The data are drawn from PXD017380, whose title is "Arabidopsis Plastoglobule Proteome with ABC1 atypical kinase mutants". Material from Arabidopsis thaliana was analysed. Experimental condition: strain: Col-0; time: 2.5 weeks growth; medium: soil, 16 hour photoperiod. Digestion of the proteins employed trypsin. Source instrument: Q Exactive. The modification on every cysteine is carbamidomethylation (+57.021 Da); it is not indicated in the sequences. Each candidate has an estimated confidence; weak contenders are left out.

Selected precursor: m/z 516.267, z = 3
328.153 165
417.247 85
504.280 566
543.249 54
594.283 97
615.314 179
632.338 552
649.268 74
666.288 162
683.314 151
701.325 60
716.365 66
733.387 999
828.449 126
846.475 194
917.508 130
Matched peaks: y3 +EIR (417.247), y4 +S (504.280), y5 +Q (632.338), y6 +T (733.387), y7 +L (846.475), y8 +A (917.508), b5 (543.249), b7 +SA (701.325), y5-NH3 (615.314), y6-NH3 (716.365), b7-H2O (683.314)
Leading candidate: NNVNTSALTQSEIR (high, 99%)
Molecular formula: C62H107N21O25
Bonds covered: 7 of 13
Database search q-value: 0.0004
Residues whose order the peaks leave open: N1-T5, E12-R14